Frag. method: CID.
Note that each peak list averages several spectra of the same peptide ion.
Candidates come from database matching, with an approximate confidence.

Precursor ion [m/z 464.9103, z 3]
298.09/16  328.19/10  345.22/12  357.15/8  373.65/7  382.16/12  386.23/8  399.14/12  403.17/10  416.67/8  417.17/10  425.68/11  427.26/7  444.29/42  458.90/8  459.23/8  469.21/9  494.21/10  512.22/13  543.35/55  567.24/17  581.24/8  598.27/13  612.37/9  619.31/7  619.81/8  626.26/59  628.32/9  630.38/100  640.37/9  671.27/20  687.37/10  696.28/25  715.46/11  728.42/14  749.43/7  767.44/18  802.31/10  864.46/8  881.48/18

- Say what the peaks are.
  345.22 (y3+) | 444.29 (y4+) | 543.35 (y5+) | 630.38 (y6+) | 767.44 (y7+) | 881.48 (y8+) | 628.32 (y11++) | 298.09 (b2+) | 399.14 (b3+) | 512.22 (b4+) | 626.26 (b5+) | 382.16 (b6++) | 425.68 (b7++) | 328.19 (y3-NH3+) | 427.26 (y4-NH3+) | 612.37 (y6-H2O+) | 749.43 (y7-H2O+) | 864.46 (y8-NH3+) | 619.31 (y11-H2O++) | 619.81 (y11-NH3++) | 494.21 (b4-H2O+) | 373.65 (b6-NH3++) | 416.67 (b7-H2O++) | 417.17 (b7-NH3++) | 598.27 (a5+) | 458.90 (parent-H2O+++) | 459.23 (parent-NH3+++)

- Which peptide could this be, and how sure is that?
  1. HC(+57.02)TINHSVVGLR, probability 0.99